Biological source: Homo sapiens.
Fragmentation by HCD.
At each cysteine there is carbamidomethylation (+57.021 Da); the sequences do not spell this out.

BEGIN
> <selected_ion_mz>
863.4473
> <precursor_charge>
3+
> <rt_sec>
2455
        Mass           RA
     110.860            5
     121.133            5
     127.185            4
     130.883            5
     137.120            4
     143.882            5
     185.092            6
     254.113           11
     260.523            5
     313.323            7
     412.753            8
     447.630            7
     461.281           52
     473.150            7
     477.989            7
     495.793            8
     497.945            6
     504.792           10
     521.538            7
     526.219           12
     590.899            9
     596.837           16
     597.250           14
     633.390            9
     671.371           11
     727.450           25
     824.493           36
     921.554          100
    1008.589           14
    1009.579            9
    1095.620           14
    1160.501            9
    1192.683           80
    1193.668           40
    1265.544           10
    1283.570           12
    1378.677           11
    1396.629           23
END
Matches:
1) [Gln->pyro-Glu]-QSPTEAEKPASSSLPSSPPPQLLTR, 90%
Chemical formula: C112H182N30O40
Backbone bonds with an ion: 9 of 24
From protein: Nuclear pore complex protein Nup88 (NUP88, Q99567)
Location: 34-58
Species: Homo sapiens
Precursor neutral mass: 2587.320 Da
Interpreted peaks:
- 185.092: int. SP
- 412.753: y7^2+
- 461.281: y8^2+
- 495.793: y9-H2O^2+
- 504.792: y9^2+
- 526.219: b5
- 596.837: y11^2+
- 597.250: b6
- 727.450: y6
- 824.493: y7
- 921.554: y8
- 1008.589: y9
- 1095.620: y10
- 1192.683: y11
- 1265.544: b13-H2O
- 1283.570: b13